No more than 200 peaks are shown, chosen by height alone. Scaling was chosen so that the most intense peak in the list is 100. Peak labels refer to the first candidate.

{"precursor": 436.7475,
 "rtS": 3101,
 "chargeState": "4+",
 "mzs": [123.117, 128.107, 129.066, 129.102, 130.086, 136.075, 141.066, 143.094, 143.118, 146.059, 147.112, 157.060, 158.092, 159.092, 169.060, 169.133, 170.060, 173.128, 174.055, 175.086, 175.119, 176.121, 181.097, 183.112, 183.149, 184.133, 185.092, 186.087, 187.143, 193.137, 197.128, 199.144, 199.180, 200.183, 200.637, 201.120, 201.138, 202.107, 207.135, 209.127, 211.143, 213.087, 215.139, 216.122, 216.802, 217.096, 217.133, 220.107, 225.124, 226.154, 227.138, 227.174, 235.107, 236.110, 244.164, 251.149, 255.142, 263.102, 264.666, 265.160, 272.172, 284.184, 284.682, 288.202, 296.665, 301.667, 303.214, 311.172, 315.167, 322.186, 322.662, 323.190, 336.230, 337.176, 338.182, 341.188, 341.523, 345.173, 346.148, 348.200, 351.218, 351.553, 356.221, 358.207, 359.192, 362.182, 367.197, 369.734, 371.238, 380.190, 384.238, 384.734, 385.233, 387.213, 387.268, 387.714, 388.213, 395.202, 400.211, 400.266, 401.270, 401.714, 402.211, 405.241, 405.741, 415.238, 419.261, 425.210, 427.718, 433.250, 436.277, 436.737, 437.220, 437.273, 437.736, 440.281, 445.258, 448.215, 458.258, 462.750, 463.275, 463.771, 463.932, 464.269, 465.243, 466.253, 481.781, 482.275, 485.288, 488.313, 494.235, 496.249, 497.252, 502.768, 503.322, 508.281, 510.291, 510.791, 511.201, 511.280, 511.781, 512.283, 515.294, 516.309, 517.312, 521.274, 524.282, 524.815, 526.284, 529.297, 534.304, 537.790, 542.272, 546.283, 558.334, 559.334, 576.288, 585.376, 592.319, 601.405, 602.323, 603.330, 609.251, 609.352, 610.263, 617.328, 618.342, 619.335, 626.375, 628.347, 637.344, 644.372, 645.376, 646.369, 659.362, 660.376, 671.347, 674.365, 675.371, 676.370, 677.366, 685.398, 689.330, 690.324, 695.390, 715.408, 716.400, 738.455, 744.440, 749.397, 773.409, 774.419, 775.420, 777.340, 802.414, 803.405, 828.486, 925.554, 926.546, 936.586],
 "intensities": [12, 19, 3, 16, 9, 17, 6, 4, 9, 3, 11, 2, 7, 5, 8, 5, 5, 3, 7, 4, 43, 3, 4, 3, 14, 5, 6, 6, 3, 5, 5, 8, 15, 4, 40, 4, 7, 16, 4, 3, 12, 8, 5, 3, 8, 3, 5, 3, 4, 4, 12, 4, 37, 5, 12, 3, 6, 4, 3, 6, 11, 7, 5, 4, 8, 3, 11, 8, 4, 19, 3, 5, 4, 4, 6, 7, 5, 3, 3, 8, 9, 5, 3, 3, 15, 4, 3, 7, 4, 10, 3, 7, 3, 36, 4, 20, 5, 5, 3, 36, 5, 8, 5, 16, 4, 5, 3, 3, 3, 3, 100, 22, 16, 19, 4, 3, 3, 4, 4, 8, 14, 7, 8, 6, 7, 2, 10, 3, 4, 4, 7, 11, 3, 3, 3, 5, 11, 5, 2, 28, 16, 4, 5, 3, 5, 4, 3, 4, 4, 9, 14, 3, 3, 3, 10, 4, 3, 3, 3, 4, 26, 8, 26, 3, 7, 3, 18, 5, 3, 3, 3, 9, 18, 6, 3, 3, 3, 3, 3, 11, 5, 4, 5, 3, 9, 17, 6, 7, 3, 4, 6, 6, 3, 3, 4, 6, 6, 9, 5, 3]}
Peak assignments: 175.119 -> y1, 303.214 -> y2, 400.266 -> y3, 200.637 -> y3++, 515.294 -> y4, 602.323 -> y5, 301.667 -> y5++, 715.408 -> y6, 358.207 -> y6++, 828.486 -> y7, 925.554 -> y8, 463.275 -> y8++, 626.375 -> y11++, 169.060 -> b2, 158.092 -> y1-NH3, 689.330 -> b8-NH3, 802.414 -> b9-NH3, 141.066 -> a2, 311.172 -> internal PVN, 526.284 -> internal PLISD, 176.121 -> y1 13C, 201.138 -> y3++ 13C, 401.270 -> y3 13C, 603.330 -> y5 13C
Possible peptides:
  [Gln->pyro-Glu]-QGGLGPVNIPLISDPKR (near certain)
Formula: C78H130N22O23
Calculated monoisotopic mass: 1742.9679 Da
Error: -4.0 ppm
Matched intensity: 18%
Taxon: Mus musculus
Precursor neutral mass: 1742.961 Da

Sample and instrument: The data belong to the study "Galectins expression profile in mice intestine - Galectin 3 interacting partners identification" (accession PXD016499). The sample analysed here came from Mus musculus. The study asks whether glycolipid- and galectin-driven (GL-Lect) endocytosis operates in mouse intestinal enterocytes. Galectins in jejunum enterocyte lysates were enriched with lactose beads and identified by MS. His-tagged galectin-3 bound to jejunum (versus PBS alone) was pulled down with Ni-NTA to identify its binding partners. Recorded for this sample: strain: C57BL/6; material: jejunum enterocytes. The protease here was trypsin. Tandem mass spectra were obtained by HCD.